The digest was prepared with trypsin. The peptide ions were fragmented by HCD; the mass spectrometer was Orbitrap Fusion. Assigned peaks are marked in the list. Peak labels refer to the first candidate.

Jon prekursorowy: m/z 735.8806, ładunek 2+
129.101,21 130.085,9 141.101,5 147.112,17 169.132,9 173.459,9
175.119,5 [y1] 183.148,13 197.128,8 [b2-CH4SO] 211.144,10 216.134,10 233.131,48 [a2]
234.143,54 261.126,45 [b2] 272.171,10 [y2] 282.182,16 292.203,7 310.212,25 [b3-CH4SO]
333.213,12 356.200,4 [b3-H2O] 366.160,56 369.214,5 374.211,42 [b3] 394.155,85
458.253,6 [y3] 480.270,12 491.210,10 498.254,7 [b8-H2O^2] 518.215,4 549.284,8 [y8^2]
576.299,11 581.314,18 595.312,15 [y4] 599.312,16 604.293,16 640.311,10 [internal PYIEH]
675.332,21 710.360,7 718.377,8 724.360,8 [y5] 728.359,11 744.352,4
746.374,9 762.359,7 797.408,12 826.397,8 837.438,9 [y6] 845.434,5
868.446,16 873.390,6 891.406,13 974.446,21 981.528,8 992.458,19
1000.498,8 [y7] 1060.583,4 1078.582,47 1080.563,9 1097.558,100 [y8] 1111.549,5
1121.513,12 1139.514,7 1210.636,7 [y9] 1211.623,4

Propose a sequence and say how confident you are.
#1 M[+15.9949]LIPYIEHWPR [99%]

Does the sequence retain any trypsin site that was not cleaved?
Count: 0.

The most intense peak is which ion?
The signal at m/z 1097.558 is annotated y8: the last 8 residues (PYIEHWPR), charge 1+.